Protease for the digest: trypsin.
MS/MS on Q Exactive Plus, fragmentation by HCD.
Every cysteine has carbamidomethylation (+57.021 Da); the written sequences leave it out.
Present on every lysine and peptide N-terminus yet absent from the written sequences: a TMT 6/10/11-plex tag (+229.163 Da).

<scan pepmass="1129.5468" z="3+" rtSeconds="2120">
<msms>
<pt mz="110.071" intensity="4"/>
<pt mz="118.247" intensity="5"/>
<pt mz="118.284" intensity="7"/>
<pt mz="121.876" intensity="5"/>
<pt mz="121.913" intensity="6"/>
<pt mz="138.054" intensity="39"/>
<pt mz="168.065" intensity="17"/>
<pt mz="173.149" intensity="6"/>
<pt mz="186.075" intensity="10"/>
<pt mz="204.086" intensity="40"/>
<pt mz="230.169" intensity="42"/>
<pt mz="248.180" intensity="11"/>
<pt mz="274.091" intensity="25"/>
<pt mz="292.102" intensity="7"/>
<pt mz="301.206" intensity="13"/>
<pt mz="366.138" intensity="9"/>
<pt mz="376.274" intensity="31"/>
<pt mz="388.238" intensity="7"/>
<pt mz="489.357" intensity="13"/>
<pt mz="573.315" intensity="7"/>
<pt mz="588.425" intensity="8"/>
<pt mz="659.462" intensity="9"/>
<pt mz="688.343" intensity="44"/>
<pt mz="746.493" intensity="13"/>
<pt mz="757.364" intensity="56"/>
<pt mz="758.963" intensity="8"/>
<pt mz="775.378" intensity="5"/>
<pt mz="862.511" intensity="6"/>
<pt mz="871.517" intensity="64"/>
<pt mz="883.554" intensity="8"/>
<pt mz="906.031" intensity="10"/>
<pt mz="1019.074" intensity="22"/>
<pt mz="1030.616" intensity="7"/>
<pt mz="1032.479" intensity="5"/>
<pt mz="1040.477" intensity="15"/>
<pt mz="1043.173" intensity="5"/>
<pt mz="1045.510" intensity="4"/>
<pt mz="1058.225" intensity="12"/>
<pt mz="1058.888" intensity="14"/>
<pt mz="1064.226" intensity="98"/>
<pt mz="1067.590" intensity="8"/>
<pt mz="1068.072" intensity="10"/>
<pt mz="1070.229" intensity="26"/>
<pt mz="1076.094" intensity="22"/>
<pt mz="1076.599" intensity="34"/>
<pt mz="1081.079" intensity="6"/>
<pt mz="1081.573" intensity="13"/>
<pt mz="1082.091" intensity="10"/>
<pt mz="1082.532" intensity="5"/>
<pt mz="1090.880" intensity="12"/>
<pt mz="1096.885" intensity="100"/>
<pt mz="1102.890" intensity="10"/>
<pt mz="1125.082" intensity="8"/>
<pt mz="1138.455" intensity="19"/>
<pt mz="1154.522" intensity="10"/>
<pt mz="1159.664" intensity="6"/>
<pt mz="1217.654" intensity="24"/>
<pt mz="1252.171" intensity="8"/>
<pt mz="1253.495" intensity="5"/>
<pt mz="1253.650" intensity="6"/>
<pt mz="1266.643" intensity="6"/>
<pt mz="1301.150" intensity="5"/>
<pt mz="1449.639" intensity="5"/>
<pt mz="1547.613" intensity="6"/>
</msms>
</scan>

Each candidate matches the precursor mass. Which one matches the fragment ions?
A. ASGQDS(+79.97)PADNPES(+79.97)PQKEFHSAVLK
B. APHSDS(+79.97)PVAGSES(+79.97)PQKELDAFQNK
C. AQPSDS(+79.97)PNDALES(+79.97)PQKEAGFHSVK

A.

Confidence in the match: very high, 99%
Identified fragments:
110.071: imm(H)
230.169: tag ion
301.206: b1
376.274: y1
388.238: b2
489.357: y2
573.315: b4
588.425: y3
659.462: y4
688.343: b5
746.493: y5
757.364: b6-H3PO4
758.963: y9 2+
862.511: y11-H2O 2+
871.517: y11 2+
883.554: y6
906.031: y12-H3PO4 2+
1019.074: y14-H3PO4 2+
1030.616: y7
1040.477: b9-H3PO4
1068.072: y14 2+
1076.094: y15-H3PO4 2+
1076.599: y15-H3PO4 2+ iso1
1096.885: parent-H3PO4 3+
1125.082: y15 2+
1138.455: b9
1154.522: b10-H3PO4
1159.664: y8
1217.654: y18-H3PO4 2+
1266.643: y18 2+
1301.150: y19-H3PO4 2+
1449.639: b22 2+
1547.613: b13-H3PO4